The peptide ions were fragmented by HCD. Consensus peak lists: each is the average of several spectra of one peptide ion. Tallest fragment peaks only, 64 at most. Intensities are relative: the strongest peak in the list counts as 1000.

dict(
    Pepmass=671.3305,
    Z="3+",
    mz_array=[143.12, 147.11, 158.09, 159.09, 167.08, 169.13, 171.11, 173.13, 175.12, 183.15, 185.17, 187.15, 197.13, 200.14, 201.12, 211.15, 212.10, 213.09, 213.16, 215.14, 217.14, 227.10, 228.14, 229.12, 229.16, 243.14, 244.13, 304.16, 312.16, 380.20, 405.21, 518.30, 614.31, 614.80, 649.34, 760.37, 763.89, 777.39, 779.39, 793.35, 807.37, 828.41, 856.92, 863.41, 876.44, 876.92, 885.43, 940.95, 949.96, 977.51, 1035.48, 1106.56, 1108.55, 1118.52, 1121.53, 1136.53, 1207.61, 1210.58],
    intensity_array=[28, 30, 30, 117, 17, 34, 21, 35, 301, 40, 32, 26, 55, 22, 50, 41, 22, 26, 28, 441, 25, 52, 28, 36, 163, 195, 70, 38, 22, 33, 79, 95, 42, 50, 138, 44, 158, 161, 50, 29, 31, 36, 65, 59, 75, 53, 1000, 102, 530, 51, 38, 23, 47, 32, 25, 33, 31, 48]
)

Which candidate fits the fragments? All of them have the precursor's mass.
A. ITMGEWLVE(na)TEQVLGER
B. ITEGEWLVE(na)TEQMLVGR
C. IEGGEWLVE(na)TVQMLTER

(C)
Tally of matched b and y ions: 4 for A, 3 for B and 16 for C.

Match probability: 0.99
Ion assignments: y1-NH3 158.09 | imm(W) 159.09 | int TV-CO 173.13 | y1 175.12 | int LV-CO 185.17 | int VQ-CO 200.14 | int TV 201.12 | int LV 213.16 | a2 215.14 | int VQ 228.14 | b2 243.14 | y2 304.16 | y6-H2O(2+) 380.20 | y3 405.21 | y4 518.30 | y10(2+) 614.31 | y10(2+) isotope 614.80 | y5 649.34 | y6-NH3 760.37 | y12(2+) 763.89 | y6 777.39 | y13(2+) 828.41 | y14(2+) 856.92 | y15-NH3(2+) 876.92 | y15(2+) 885.43 | y16-H2O(2+) 940.95 | y16(2+) 949.96 | y8 977.51 | b9 1035.48 | a10 1108.55 | b10-H2O 1118.52 | b10 1136.53 | y10-NH3 1210.58